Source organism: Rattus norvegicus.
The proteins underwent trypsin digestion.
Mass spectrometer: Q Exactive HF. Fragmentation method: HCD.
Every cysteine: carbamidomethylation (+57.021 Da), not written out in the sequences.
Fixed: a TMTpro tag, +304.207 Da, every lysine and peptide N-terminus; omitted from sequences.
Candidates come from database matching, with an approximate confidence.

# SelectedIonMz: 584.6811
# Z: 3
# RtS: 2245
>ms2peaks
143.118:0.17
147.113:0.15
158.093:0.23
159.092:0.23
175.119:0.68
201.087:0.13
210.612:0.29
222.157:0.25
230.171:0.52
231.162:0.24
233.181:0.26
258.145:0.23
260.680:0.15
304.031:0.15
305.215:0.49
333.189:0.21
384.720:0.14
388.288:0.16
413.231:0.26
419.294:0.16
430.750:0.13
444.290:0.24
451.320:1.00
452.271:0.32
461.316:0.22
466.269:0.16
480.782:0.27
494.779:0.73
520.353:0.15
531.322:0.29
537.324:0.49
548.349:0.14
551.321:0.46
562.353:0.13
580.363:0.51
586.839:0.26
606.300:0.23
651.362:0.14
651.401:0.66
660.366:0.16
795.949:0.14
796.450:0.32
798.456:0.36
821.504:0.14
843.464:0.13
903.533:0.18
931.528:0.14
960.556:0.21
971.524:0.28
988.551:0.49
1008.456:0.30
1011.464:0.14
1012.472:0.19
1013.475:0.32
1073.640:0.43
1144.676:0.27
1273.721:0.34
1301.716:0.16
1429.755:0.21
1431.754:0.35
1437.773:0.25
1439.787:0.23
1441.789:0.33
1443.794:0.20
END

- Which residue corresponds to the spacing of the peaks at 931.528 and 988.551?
  Taking the difference yields 57.023, in agreement with glycine (G), residue mass 57.021.

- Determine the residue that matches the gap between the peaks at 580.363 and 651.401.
  Between the peaks lies a gap of 71.038, matching alanine (A), for which the residue mass is 71.037.

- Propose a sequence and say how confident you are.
  RSPGTGAGLAEK
Posterior probability: 0.99
Alternative assignments: none in contention

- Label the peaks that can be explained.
  231.16: b1(2+) | 305.22: cleaved tag | 430.75: b6(2+) | 451.32: y1 | 461.32: b1 | 466.27: b7(2+) | 494.78: b8(2+) | 520.35: a2 | 531.32: b2-NH3 | 548.35: b2 | 551.32: b9(2+) | 562.35: y2-H2O | 580.36: y2 | 586.84: b10(2+) | 651.36: b11(2+) | 651.40: y3 | 821.50: y5 | 843.46: b6-NH3 | 903.53: a7 | 931.53: b7 | 960.56: a8 | 971.52: b8-NH3 | 988.55: b8 | 1273.72: a11 | 1301.72: b11

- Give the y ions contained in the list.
  y1, y2, y3 and y5.

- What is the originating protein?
  Gap junction beta-1 protein (Gjb1, P08033), residues 265 to 276.

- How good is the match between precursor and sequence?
  The calculated value is m/z 584.6802, and the resulting error is +1.6 ppm.

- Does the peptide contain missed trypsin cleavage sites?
  1, after R1.